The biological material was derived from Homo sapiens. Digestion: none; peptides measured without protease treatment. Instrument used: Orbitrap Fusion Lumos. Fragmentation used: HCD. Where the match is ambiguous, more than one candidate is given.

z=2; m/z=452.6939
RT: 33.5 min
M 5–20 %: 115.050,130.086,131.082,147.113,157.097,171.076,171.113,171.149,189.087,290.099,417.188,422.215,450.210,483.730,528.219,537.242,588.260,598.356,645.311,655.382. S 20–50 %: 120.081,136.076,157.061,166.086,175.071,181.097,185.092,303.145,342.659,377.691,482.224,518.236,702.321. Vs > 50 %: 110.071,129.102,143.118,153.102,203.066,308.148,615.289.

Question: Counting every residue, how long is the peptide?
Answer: 8 amino acid residues.

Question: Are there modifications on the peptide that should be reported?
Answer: Negative.

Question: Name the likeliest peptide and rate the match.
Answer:
1) SDSPTNHF - 0.99

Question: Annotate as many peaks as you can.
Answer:
mz,ion
203.07,b2
615.29,y5
308.15,y5²⁺
110.07,imm(H)
702.32,y6
175.07,a2
342.66,y6-H2O²⁺
518.24,y4
303.15,y2
120.08,imm(F)
185.09,int. SP
166.09,y1
417.19,y3
450.21,int. PTNH
290.10,b3
157.10,int. SP-CO